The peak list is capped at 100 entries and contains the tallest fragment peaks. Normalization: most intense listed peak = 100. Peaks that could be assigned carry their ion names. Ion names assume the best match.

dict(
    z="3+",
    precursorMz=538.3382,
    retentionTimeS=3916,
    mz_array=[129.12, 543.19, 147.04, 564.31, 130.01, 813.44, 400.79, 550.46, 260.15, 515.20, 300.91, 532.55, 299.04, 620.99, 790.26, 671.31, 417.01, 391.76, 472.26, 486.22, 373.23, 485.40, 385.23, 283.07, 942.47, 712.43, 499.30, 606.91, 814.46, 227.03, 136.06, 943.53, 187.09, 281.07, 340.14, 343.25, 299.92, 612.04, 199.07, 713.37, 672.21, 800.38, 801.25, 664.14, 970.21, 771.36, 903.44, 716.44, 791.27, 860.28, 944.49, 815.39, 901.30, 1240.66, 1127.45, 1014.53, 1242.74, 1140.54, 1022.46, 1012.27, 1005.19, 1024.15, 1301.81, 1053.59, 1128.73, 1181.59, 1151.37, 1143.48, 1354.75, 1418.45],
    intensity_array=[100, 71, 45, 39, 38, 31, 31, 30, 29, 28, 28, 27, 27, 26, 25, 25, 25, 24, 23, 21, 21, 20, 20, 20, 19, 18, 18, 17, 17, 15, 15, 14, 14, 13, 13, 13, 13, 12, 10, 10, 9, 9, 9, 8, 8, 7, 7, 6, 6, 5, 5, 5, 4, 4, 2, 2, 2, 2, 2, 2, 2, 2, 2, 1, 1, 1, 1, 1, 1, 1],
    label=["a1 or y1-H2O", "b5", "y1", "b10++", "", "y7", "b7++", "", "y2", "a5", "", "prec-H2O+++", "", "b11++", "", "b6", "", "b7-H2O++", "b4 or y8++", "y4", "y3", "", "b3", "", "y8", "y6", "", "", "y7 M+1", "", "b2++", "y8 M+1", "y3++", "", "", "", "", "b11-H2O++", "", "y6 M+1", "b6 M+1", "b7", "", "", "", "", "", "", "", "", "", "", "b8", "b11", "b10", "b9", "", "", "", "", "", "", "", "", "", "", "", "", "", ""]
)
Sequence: RIDSAKETLILLLK
Certainty: confident
Chemical formula: C73H133N19O21; Matched intensity: 63%; From protein: MGC83495 protein (vwa5a.2.L, Q6IND5); Location: 304-317; Organism: Xenopus laevis; Order not fixed by the main ion series: R1-I2, S4-A5

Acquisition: The biological material was derived from Xenopus laevis. The sample: material: egg extract; extract: biotinylated H3.3 N-terminal tail peptide pull-down, streptavidin beads. Digestion of the proteins employed trypsin. The measurements used Orbitrap Fusion as the mass spectrometer and HCD for fragmentation. MS2 resolution: low (0.5 m/z tolerance).